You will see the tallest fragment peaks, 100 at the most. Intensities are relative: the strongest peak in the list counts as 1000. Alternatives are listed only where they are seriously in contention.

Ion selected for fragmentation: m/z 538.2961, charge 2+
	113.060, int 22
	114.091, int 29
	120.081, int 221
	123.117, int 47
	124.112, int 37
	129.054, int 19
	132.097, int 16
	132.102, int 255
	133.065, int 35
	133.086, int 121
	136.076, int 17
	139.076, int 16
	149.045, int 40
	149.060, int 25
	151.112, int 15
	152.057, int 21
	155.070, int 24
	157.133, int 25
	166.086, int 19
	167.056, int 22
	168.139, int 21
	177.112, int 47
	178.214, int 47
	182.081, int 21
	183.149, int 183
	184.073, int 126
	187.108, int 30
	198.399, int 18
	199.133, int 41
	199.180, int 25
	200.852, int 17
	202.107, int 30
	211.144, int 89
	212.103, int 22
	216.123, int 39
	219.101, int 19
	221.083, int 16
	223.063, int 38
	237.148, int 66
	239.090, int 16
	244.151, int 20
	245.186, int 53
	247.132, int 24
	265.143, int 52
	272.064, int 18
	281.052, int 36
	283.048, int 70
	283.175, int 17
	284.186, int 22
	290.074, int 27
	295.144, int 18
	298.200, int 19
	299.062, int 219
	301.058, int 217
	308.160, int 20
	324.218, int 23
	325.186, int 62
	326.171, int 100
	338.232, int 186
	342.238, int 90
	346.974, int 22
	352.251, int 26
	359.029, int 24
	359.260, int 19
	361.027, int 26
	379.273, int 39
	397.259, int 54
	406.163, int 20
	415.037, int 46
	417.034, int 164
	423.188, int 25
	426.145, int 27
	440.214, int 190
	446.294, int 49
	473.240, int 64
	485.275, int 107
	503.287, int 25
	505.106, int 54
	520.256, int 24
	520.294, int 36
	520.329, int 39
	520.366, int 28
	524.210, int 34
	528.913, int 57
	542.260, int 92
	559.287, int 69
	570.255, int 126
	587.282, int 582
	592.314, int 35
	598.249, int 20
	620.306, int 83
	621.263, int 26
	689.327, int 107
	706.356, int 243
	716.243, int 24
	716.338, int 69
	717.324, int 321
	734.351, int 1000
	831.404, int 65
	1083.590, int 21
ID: NPLDFFPIL (confident, 99%)
Theoretical neutral mass: 1074.5750 Da
Error: +2.5 ppm
Share of listed intensity explained: 54%
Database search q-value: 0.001
Protein match: Cytochrome P450 1A2 (CYP1A2, P05177)
Position in protein: 234-242
Observed mass: 1074.578 Da
Residues whose order the peaks leave open: N1-P2
Ion assignments: y1-H2O at 114.091; F immonium at 120.081; y1 at 132.102; internal-PL-CO at 183.149; internal-PL at 211.144; b2 at 212.103; y2 at 245.186; internal-FF at 295.144; b3-NH3 at 308.160; b3 at 325.186; internal-PLD at 326.171; y3 at 342.238; b4-NH3 at 423.188; b4 at 440.214; internal-PLDF at 473.240; a5 at 559.287; b5-NH3 at 570.255; b5 at 587.282; internal-PLDFF at 620.306; a6 at 706.356; b6-H2O at 716.338; b6-NH3 at 717.324; b6 at 734.351; b7 at 831.404

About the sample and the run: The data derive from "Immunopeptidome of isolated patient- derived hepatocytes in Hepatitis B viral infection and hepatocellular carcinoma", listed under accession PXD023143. In terms of species, the sample is from Homo sapiens. Sample conditions: extract: HLA-I bound peptides (immunoprecipitation). The samples were not digested with a protease. Data were collected with HCD fragmentation on Orbitrap Fusion Lumos.